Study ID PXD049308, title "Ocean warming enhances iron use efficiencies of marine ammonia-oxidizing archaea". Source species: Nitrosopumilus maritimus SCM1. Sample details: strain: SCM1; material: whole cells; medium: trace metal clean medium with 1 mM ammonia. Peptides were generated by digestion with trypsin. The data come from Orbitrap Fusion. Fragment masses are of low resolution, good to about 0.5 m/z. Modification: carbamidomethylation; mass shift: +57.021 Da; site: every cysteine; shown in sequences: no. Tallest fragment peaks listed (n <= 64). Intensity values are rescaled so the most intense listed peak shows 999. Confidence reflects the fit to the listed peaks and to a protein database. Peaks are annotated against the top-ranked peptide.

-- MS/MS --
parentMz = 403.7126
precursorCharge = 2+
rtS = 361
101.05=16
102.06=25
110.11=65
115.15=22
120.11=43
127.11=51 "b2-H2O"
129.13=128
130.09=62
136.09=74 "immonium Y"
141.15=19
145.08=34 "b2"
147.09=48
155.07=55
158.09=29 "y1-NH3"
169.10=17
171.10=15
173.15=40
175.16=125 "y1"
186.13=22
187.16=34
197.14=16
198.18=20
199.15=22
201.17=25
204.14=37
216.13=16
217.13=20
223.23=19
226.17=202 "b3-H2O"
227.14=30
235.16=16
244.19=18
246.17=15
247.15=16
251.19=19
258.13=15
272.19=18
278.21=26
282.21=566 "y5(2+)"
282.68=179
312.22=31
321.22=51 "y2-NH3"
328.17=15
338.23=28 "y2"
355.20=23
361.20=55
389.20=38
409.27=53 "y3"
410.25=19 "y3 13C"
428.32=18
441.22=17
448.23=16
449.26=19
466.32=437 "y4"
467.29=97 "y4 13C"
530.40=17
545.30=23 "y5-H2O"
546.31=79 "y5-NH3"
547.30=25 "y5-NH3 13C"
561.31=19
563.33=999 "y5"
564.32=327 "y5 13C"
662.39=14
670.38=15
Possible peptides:
* GSVPGAYR [99%]
Modified residues: none
Monoisotopic mass: 805.4083 Da
Error: +3.0 ppm
Intensity explained: 69%
Protein match: Large ribosomal subunit protein uL3 (rpl3, A9A5J4)
Residues: 298-305
Species: Nitrosopumilus maritimus
Precursor neutral mass: 805.411 Da
Order not shown by the fragments: G1-S2